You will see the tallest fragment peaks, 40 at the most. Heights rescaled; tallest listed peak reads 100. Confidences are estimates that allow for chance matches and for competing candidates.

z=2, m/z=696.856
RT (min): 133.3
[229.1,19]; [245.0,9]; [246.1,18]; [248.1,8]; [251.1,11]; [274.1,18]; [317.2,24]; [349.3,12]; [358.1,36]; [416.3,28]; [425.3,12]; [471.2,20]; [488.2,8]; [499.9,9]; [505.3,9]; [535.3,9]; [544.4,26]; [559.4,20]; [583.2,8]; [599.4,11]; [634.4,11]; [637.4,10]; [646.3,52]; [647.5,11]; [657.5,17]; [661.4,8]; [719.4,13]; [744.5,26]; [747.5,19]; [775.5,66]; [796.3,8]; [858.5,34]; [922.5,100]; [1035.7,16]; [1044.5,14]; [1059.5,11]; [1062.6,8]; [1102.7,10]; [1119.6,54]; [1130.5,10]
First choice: SWGGFNSLQVAAR (secure)
Modifications: none
Calculated monoisotopic mass: 1391.6946 Da
Explained intensity: 36%
Cleavages seen: 8 of 12
Precursor neutral mass: 1391.697 Da
Order not shown by the fragments: S1-W2, G4-F5, A11-R13
Ions assigned:
[229.1,19] [none]; [245.0,9] [none]; [246.1,18] [y2 or a2]; [248.1,8] [none]; [251.1,11] [none]; [274.1,18] [b2]; [317.2,24] [y3]; [349.3,12] [none]; [358.1,36] [none]; [416.3,28] [y4]; [425.3,12] [none]; [471.2,20] [none]; [488.2,8] [none]; [499.9,9] [none]; [505.3,9] [none]; [535.3,9] [b5]; [544.4,26] [y5]; [559.4,20] [none]; [583.2,8] [none]; [599.4,11] [none]; [634.4,11] [none]; [637.4,10] [none]; [646.3,52] [none]; [647.5,11] [none]; [657.5,17] [y6]; [661.4,8] [none]; [719.4,13] [b7-NH3]; [744.5,26] [y7]; [747.5,19] [none]; [775.5,66] [none]; [796.3,8] [none]; [858.5,34] [y8]; [922.5,100] [none]; [1035.7,16] [none]; [1044.5,14] [none]; [1059.5,11] [b10-NH3]; [1062.6,8] [y10]; [1102.7,10] [none]; [1119.6,54] [y11]; [1130.5,10] [b11-NH3]

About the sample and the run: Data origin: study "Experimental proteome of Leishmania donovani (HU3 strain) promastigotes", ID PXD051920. The sample is from Leishmania donovani. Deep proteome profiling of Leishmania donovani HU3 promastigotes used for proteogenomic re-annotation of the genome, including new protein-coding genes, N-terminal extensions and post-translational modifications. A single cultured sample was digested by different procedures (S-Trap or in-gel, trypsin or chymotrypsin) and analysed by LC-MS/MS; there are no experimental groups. Experimental condition: strain: HU3; material: promastigote cells; time: mid-logarithmic growth phase; medium: RPMI with 10% fetal bovine serum and hemin. Proteolytic enzyme: trypsin. Spectra were acquired on LTQ Orbitrap Velos. Low-resolution MS/MS; allow 0.5 m/z on fragment masses.